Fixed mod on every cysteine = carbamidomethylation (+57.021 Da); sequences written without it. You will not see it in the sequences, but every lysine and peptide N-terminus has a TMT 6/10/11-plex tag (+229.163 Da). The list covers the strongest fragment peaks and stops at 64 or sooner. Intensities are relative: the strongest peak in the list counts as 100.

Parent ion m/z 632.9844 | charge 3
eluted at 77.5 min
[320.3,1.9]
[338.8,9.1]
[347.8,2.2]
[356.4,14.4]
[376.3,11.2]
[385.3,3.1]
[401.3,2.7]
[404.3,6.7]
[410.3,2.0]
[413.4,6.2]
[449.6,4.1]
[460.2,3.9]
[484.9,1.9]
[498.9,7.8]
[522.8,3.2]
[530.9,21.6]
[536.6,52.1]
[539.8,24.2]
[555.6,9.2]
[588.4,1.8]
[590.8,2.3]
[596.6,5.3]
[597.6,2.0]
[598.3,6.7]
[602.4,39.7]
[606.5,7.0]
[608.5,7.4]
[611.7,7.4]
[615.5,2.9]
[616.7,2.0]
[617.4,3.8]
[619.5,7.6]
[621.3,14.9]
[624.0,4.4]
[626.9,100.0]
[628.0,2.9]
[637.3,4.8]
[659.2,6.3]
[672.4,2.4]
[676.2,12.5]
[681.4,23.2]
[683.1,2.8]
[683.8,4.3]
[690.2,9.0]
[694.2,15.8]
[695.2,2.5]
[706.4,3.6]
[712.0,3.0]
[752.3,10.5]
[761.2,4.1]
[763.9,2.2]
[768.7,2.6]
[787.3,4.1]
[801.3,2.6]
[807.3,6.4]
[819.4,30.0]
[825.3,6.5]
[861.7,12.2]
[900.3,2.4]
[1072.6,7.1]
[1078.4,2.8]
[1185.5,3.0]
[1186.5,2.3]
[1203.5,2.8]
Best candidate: DCNSLPGVMGTCK - 99%
PTMs: only the fixed ones
Precursor mass error: +0.2 ppm
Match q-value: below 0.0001
Protein: Ephrin type-A receptor 4 (Epha4, Q03137)
Taxon: Mus musculus
Residues whose order the peaks leave open: D1-S4, P6-V8
Fragment assignments:
376.3  y1
637.3  y3
694.2  y4
539.8  y8^2
596.6  y9^2
706.4  b4
819.4  b5
1072.6  b8
1203.5  b9
602.4  b9^2
681.4  b11^2
530.9  y8-18^2
752.3  b12-18^2
536.6  b8^2 or y2
626.9  precursor-18^3
695.2  y4 iso1

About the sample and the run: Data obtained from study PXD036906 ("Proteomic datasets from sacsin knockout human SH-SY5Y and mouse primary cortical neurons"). The sample comes from Mus musculus. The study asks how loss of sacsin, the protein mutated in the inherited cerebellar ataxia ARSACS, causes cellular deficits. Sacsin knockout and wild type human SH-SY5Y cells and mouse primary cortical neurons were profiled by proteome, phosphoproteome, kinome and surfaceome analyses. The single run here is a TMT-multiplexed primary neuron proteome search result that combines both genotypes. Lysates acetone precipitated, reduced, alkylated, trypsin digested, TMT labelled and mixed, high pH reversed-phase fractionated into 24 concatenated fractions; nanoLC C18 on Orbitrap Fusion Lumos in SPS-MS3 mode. Digestion was done with trypsin. Precursors were fragmented using CID. Low-resolution MS/MS; allow 0.5 m/z on fragment masses.